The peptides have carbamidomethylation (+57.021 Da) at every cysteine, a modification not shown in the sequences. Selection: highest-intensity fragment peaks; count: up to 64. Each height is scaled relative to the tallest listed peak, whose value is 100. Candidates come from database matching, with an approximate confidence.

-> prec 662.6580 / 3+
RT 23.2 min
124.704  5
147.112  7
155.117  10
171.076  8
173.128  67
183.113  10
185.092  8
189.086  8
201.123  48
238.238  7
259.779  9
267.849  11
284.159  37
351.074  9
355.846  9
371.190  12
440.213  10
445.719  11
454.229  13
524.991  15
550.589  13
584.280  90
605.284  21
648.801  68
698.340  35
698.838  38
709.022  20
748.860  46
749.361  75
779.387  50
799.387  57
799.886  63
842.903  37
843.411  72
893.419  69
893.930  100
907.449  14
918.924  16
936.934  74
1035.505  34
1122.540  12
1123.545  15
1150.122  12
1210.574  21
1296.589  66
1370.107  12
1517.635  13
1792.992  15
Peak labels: 147.112: y1+ +K | 779.387: y7+ | 907.449: y8+ +Q | 454.229: y8++ | 1035.505: y10+ +GA | 1122.540: y11+ +S | 605.284: y12++ +S | 1296.589: y13+ +S | 648.801: y13++ | 698.340: y14++ +V | 748.860: y15++ +T | 799.387: y16++ +T | 842.903: y17++ +S | 893.419: y18++ +T | 936.934: y19++ +S | 201.123: b2+ +LS | 445.719: y8-NH3++ | 183.113: b2-H2O+ | 284.159: b3-H2O+ | 371.190: b4-H2O+ | 173.128: a2+ | 171.076: int(ST-H2O) | 189.086: int(ST) | 698.838: y14++ M+1 | 749.361: y15++ M+1 | 799.886: y16++ M+1 | 843.411: y17++ M+1 | 1123.545: y11+ M+1
Possible sequences:
- LSTSTTVSSSGAQNSDSTKK 0.99
PTMs: none; Elemental formula: C78H136N24O36; Mass error: -1.4 ppm; Explained intensity: 72%; Bond coverage: 13 of 19; Source protein: Pogo transposable element with ZNF domain (POGZ, Q7Z3K3); Protein positions: 65-84; Measured neutral mass: 1984.952 Da; Residues whose order the peaks leave open: G11-A12, N14-K19

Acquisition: The sample comes from Homo sapiens. Ions fragmented via HCD.